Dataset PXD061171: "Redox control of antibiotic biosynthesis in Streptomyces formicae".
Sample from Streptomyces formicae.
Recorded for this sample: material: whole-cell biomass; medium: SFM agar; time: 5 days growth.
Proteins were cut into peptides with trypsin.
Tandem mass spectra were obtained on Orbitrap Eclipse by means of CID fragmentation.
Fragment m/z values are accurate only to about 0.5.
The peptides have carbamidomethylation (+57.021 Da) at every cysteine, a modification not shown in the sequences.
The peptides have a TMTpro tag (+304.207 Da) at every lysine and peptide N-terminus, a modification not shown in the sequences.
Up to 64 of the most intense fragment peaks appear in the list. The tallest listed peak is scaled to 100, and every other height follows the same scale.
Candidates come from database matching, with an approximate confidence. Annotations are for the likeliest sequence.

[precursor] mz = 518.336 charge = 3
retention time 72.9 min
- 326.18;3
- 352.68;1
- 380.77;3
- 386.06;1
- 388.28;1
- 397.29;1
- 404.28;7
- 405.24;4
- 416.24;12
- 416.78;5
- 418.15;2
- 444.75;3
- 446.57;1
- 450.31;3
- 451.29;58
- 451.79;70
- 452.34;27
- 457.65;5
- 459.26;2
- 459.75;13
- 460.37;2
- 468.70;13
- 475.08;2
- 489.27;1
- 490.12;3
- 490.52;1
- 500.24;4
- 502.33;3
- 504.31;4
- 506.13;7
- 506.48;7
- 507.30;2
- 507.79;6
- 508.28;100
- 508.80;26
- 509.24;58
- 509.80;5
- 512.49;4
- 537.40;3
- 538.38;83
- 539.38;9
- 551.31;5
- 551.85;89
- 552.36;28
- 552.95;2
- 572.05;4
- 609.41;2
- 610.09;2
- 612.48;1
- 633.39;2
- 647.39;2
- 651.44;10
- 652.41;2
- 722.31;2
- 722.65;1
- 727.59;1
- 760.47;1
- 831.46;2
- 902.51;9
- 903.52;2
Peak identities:
y3^2	326.18
b5^2	380.77
b1	404.28
b6^2	416.24
y1	451.29
b7^2	451.79
b8^2	508.28
y2	538.38
y2 isotope	539.38
b9^2	551.85
y3	651.44
y3 isotope	652.41
b5	760.47
b6	831.46
b7	902.51
b7 isotope	903.52
Peptide: VISVGAAISK
Probability correct: 99%
Other possibilities: -
Modifications: only the fixed ones; Calculated monoisotopic mass: 1551.9845 Da; Bonds covered: 6 of 9; Taxon: Streptomyces formicae; Order taken from the database: I2-G5